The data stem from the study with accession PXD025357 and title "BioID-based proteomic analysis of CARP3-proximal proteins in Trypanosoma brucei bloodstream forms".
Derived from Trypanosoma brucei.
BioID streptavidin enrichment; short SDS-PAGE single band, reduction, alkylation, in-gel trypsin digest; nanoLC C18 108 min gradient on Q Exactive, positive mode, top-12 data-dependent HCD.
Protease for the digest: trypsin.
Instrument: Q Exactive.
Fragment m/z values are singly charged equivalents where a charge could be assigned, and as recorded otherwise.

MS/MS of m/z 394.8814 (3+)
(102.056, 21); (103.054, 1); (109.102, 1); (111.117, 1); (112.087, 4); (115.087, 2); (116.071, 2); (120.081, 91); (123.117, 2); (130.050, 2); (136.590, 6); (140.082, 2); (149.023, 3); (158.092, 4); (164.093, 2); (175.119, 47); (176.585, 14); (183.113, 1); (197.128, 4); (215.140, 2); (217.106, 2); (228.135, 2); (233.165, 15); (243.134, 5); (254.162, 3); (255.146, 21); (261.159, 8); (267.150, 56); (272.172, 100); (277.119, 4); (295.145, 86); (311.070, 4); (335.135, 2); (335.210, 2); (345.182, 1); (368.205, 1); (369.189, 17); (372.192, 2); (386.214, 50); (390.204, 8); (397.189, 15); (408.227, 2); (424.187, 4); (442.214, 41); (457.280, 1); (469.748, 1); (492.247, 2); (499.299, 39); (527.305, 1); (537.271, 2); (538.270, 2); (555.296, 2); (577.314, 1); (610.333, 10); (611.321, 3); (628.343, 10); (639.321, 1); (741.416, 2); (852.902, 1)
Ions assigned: E immonium 102.056, R-NH3 immonium 112.087, F immonium 120.081, y(2) 2+ 136.590, y(1)-NH3 158.092, y(1) 175.119, LE-CO internal 215.140, LN internal 228.135, FL-CO internal 233.165, LE internal 243.134, y(2)-H2O 254.162, y(2)-NH3 255.146, FL internal 261.159, a(2) 267.150, y(2) 272.172, b(2) 295.145, y(3)-H2O 368.205, y(3)-NH3 369.189, FLE-H2O internal 372.192, y(3) 386.214, FLE internal 390.204, FFL internal 408.227, b(3) 442.214, y(4) 499.299, a(4) 527.305, FFLE internal 537.271, b(4) 555.296, y(5)-H2O 610.333, y(5)-NH3 611.321, y(5) 628.343
Likeliest peptide: FFFLELNPR
P(correct): 99%
Formula: C59H83N13O13; Error: -0.8 ppm; Explained intensity: 88%; Source protein: Acetyl-CoA carboxylase, putative (Tb08.10K10.720, Q57YR7); Observed mass: 1181.622 Da; Residues the ladder does not order: none